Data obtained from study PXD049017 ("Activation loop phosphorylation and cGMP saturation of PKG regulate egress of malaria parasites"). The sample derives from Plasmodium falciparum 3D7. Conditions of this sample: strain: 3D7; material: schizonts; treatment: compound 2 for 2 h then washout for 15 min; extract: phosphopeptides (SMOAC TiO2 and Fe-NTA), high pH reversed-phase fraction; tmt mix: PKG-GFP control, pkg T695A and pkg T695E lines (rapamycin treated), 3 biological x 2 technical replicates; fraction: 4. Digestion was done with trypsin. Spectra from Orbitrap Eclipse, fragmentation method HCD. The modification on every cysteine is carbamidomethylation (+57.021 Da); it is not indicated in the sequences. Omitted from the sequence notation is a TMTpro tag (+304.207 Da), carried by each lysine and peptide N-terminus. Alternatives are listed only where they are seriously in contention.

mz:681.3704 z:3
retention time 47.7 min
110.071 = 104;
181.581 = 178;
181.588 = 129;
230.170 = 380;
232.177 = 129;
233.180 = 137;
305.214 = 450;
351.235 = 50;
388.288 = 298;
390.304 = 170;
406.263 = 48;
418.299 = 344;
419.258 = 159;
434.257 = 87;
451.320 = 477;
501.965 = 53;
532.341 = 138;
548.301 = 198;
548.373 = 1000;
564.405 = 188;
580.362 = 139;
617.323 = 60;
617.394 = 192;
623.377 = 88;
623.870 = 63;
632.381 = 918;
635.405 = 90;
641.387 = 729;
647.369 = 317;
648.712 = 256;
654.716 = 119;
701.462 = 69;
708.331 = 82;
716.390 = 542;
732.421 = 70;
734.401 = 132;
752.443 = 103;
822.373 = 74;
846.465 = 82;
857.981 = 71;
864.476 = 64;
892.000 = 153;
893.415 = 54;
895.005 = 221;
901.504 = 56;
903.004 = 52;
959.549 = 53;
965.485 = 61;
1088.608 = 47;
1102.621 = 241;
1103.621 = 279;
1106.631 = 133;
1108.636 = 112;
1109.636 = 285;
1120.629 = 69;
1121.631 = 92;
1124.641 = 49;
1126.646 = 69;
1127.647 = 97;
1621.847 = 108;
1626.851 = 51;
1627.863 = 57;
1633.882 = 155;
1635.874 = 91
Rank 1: EKISNS(ph)DEK
P(correct): 0.50
Lower-ranked matches: EKIS(ph)NSDEK (0.40)
The fragments leave the site open.
Explained peaks for the first candidate: 451.320 -> y1 | 305.214 -> whole tag | 648.712 -> p-H3PO4 3+ | 580.362 -> y2 | 434.257 -> b1 | 965.485 -> y6-H3PO4 | 406.263 -> a1